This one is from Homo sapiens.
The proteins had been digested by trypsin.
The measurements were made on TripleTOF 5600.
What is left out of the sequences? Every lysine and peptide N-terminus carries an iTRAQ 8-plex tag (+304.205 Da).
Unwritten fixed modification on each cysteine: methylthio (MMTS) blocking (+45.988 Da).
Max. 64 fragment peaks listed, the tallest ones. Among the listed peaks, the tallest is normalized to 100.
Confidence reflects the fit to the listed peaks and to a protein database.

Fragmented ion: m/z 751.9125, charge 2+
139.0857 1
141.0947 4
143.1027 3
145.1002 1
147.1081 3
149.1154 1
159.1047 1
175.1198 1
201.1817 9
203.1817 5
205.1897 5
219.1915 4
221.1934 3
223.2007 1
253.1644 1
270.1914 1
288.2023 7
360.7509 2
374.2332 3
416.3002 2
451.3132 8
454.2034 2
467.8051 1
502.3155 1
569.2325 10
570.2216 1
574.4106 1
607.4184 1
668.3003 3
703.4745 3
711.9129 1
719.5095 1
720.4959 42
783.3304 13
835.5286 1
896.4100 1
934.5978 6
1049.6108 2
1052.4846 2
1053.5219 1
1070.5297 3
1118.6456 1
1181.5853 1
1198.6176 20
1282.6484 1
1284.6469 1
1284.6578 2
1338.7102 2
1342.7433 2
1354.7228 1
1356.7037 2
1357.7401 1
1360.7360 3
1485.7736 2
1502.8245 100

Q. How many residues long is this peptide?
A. 7 amino acid residues.

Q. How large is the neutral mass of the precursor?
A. 1501.810 Da = 2 × (m/z − 1.00728).

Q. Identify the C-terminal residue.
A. The residue is lysine (K).

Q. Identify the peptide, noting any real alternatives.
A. CDVDIRK
Assignment confidence: very strong
Next best: n/a

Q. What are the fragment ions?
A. y1 = 451.3132; y2 = 607.4184; y3 = 720.4959; y4 = 835.5286; y5 = 934.5978; y5++ = 467.8051; y6 = 1049.6108; b1 = 454.2034; b2 = 569.2325; b3 = 668.3003; b4 = 783.3304; b5 = 896.4100; y3-NH3 = 703.4745; precursor = 1502.8245

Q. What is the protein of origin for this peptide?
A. Actin, cytoplasmic 2 (ACTG1, P63261), residues 285 to 291 (shared; other genes: 2).

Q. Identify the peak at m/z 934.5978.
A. m/z 934.5978 is labelled y5, which refers to the last 5 residues (VDIRK), charge 1+.

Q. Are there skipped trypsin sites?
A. 1, C-terminal to R6.

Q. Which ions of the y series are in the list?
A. y1, y2, y3, y4, y5 and y6.